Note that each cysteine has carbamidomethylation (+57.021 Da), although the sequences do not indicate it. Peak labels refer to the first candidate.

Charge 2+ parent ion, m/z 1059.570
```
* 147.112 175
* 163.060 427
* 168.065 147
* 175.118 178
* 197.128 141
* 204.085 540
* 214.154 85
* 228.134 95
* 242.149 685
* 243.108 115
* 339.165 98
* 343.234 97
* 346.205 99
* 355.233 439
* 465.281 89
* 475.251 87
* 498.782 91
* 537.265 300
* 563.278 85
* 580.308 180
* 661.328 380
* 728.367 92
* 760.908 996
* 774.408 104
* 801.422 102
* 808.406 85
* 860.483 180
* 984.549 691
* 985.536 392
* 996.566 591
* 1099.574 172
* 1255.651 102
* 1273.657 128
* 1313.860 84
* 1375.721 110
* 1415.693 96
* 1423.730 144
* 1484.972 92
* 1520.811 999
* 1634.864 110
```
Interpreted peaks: 147.112 -> y1, 214.154 -> a2, 228.134 -> int(AGV), 242.149 -> b2, 243.108 -> int(QN), 346.205 -> y3, 355.233 -> b3, 465.281 -> b4-H2O, 475.251 -> y4, 537.265 -> int(PPAGVD), 580.308 -> b5-NH3, 661.328 -> y5, 760.908 -> y14++, 774.408 -> y6, 984.549 -> y8, 1099.574 -> y9, 1255.651 -> y11, 1423.730 -> y13, 1520.811 -> y14, 1634.864 -> y15
Best match: QLLQNPPAGVDPIIWEQAK picked at isotope +1 (75%); alternatively QLLQN(deam)PPAGVDPIIWEQAK (10%)
Organism: Homo sapiens
Measured neutral mass: 2117.125 Da (M+1 peak)

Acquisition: The sample was taken from Homo sapiens. Recorded for this sample: material: cultured cells; medium: RPMI 1640 with 10% fetal calf serum. Proteins were subjected to digestion with trypsin. Fragmentation type: HCD.